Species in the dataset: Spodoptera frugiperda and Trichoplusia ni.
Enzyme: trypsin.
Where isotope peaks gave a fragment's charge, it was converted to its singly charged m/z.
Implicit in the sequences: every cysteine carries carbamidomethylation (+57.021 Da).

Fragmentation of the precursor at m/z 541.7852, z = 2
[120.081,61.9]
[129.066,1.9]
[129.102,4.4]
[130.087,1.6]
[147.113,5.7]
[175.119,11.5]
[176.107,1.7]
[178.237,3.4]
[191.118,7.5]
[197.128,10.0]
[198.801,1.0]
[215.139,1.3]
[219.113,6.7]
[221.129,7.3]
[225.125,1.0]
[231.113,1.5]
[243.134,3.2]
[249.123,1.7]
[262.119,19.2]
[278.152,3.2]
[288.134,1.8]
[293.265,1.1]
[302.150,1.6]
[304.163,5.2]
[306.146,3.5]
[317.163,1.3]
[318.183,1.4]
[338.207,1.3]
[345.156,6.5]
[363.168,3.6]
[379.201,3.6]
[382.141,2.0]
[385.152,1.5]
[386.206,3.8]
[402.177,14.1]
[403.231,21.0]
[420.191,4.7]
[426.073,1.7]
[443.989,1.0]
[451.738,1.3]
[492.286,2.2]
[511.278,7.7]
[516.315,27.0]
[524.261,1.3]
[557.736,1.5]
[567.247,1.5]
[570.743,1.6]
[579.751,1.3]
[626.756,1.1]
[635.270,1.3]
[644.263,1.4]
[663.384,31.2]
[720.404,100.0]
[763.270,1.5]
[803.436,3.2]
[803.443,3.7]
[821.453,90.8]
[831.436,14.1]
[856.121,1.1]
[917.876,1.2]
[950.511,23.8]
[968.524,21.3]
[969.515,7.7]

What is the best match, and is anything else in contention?
[+43.0058]-AFTGFIVER
Est. probability: 0.85

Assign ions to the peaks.
720.404 (y6) | 821.453 (y7) | 120.081 (F immonium) | 663.384 (y5) | 516.315 (y4) | 950.511 (y8-H2O) | 968.524 (y8) | 403.231 (y3) | 262.119 (b2) | 402.177 (b4-H2O) | 175.119 (y1) | 221.129 (internal-FT-CO) | 345.156 (b3-H2O) | 304.163 (y2) | 420.191 (b4) | 386.206 (y3-NH3) | 803.443 (y7-H2O) | 363.168 (b3) | 306.146 (internal-FTG) | 288.134 (internal-FTG-H2O) | 249.123 (internal-FT) | 231.113 (internal-FT-H2O) | 318.183 (internal-GFI)

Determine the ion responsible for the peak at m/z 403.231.
That peak, m/z 403.231, is y3: the last 3 residues (VER), charge 1+.

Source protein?
Medium-chain specific acyl-CoA dehydrogenase, mitochondrial (LOC118265626, A0A9R0CZ72, Spodoptera frugiperda), residues 217 to 225 (not unique: other genes encoding it, 2).